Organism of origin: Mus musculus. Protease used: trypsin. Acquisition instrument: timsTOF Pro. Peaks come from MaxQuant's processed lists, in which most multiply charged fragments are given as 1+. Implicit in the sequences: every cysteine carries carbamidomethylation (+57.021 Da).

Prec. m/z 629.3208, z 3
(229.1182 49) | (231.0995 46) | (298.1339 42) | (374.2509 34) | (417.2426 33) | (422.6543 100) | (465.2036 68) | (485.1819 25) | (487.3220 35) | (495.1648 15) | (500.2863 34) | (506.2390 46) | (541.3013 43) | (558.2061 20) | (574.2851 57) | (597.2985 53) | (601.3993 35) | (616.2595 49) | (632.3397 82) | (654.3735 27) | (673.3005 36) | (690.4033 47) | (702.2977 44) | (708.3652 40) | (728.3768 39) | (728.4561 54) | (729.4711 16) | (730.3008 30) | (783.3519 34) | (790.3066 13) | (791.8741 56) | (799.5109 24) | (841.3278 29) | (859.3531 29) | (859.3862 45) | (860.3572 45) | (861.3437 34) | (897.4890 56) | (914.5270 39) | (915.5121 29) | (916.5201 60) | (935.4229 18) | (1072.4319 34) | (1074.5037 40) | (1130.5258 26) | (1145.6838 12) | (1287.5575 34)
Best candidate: GPMQAMNEIDAQLLLNK
Chance of being right: 90%
Modified residues: none | Chemical formula: C80H136N22O26S2 | Error: -1.7 ppm | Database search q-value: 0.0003 | From protein: Equatorin (Eqtn, Q9D9V2) | Protein positions: 315-331 | Organism: Mus musculus | Neutral mass: 1884.941 Da | Order not shown by the fragments: G1-M6, Q12-L13, L14-K17
Peak annotations:
(229.1182 49) (unassigned) | (231.0995 46) (unassigned) | (298.1339 42) (unassigned) | (374.2509 34) (unassigned) | (417.2426 33) (unassigned) | (422.6543 100) (unassigned) | (465.2036 68) (unassigned) | (485.1819 25) (unassigned) | (487.3220 35) (y4) | (495.1648 15) (unassigned) | (500.2863 34) (unassigned) | (506.2390 46) (unassigned) | (541.3013 43) (unassigned) | (558.2061 20) (unassigned) | (574.2851 57) (unassigned) | (597.2985 53) (unassigned) | (601.3993 35) (unassigned) | (616.2595 49) (b6) | (632.3397 82) (unassigned) | (654.3735 27) (unassigned) | (673.3005 36) (unassigned) | (690.4033 47) (unassigned) | (702.2977 44) (unassigned) | (708.3652 40) (unassigned) | (728.3768 39) (y13-NH3^2+) | (728.4561 54) (y6) | (729.4711 16) (unassigned) | (730.3008 30) (b7) | (783.3519 34) (unassigned) | (790.3066 13) (unassigned) | (791.8741 56) (unassigned) | (799.5109 24) (y7) | (841.3278 29) (b8-H2O) | (859.3531 29) (b8) | (859.3862 45) (unassigned) | (860.3572 45) (unassigned) | (861.3437 34) (unassigned) | (897.4890 56) (y8-NH3) | (914.5270 39) (y8) | (915.5121 29) (unassigned) | (916.5201 60) (unassigned) | (935.4229 18) (unassigned) | (1072.4319 34) (unassigned) | (1074.5037 40) (unassigned) | (1130.5258 26) (unassigned) | (1145.6838 12) (unassigned) | (1287.5575 34) (unassigned)